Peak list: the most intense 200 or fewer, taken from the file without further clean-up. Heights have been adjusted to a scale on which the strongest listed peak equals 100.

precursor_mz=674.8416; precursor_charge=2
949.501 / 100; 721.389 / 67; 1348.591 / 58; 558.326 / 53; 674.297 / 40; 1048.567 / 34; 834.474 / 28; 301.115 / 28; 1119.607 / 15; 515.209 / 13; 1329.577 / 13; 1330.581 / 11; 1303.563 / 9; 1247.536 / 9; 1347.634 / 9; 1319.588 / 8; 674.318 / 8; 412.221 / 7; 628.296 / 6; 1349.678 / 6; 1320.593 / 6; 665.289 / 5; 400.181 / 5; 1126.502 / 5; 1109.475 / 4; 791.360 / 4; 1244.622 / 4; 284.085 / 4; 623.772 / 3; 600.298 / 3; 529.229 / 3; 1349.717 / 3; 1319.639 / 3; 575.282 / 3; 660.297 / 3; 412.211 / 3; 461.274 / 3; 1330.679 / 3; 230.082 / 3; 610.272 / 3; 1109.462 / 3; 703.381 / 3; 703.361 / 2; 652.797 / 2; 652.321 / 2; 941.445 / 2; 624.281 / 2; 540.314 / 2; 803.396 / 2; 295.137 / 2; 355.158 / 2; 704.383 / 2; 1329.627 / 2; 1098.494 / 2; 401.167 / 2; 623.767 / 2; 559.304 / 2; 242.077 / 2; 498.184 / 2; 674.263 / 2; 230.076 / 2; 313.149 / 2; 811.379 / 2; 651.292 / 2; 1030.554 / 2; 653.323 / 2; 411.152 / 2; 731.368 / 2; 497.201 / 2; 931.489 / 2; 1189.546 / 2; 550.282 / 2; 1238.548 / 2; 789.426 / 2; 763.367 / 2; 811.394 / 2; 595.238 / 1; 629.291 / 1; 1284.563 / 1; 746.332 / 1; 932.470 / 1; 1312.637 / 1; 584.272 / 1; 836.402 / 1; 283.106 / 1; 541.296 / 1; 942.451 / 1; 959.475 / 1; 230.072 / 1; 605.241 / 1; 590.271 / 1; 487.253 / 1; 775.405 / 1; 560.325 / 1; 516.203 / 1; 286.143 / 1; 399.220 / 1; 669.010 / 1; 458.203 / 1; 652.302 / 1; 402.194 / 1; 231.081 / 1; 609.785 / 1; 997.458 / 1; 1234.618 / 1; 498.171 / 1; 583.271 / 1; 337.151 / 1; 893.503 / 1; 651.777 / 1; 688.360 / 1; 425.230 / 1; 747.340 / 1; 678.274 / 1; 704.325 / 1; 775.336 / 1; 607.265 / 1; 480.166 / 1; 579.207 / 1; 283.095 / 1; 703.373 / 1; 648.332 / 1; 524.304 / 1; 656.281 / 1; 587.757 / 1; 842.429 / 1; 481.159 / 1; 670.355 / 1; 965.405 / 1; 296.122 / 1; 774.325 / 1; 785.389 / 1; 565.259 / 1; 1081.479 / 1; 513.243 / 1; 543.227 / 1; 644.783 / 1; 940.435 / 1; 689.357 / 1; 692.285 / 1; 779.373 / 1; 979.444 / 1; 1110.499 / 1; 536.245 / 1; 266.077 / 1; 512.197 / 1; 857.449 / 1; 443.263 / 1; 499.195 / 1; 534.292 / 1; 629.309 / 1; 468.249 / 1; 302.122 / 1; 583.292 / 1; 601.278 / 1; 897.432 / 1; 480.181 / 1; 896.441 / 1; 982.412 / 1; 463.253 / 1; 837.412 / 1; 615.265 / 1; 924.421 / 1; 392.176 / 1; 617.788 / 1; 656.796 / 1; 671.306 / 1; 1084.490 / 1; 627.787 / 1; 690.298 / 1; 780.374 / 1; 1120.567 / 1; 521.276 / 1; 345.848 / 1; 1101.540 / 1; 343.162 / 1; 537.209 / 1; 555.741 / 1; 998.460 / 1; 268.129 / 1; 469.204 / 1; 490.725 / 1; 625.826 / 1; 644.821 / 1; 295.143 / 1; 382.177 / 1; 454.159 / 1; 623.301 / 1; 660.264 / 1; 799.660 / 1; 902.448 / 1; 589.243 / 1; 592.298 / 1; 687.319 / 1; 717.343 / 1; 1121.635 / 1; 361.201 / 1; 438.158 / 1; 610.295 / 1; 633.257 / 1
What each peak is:
y4: 461.274
y5: 558.326
y6: 721.389
y6(2+): 361.201
y7: 834.474
y8: 949.501
y9: 1048.567
y10: 1119.607
y11: 1234.618
b2: 230.076
b3: 301.115
b4: 400.181
b5: 515.209
b6: 628.296
b7: 791.360
y4-18: 443.263
y5-18: 540.314
y5-17: 541.296
y6-18: 703.381
y8-18: 931.489
y8-17: 932.470
y9-18: 1030.554
b3-18: 283.106
b3-17: 284.085
b4-18: 382.177
b5-18: 497.201
b5-17: 498.184
b7-17: 774.325
a6: 600.298
a7: 763.367
int. PSQ: 313.149
int. DAVD: 401.167
int. PSQV: 412.221
y6-18 M+1: 704.383
Proposed peptide: NDAVDIYPSQVK
Confidence: firm, 99%
Calculated mass: 1347.6670 Da
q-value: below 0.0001
Taxon: Chryseobacterium nematophagum
Order taken from the database: S9-K12

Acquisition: The origin of the sample is Chryseobacterium nematophagum. Recorded for this sample: material: culture supernatant (secreted proteins); genotype: wild type; time: overnight culture; extract: TCA precipitation. The proteins had been digested by trypsin. For these measurements the instrument was timsTOF HT.